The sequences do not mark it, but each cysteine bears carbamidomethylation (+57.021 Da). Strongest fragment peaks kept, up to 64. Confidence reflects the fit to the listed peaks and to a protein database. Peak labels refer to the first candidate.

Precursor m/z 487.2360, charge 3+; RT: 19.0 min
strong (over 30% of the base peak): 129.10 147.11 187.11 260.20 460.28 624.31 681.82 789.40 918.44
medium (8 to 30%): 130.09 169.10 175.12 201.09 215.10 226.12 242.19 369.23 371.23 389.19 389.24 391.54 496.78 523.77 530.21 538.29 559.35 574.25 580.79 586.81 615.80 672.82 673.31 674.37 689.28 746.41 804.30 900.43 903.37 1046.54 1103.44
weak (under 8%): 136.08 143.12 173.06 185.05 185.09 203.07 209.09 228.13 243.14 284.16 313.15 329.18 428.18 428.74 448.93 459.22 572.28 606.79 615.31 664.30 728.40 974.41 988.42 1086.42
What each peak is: 173.06 is b2, 175.12 is y1, 369.23 is y3, 391.54 is y11+++, 538.29 is y10++, 586.81 is y11++
Hits:
1. DGDPPSSALNHPPR: high, 90%
Modifications: none
Molecular formula: C61H94N20O22
Calculated mass: 1458.6852 Da
Mass error: +0.7 ppm
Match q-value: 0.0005
Organism: Mus musculus
Measured neutral mass: 1458.686 Da
Residues the ladder does not order: D1-G2, P5-H11
Likely co-fragmented peptide: VDSNKEDDVAELK (3+, m/z 487.91): 147.11 is y1, 215.10 is b2, 260.20 is y2, 389.24 is y3, 460.28 is y4, 559.35 is y5, 673.31 is b6, 674.37 is y6, 789.40 is y7, 903.37 is b8, 918.44 is y8, 1046.54 is y9

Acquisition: Sample origin: Mus musculus. The sample: strain: C57; material: sensorimotor cortex homogenate; treatment: alpha-synuclein preformed fibrils; time: 3 months post-injection; extract: phosphopeptide enrichment (PolyMAC). The enzyme used for digestion was trypsin. Instrument = Orbitrap Fusion Lumos; fragmentation = HCD.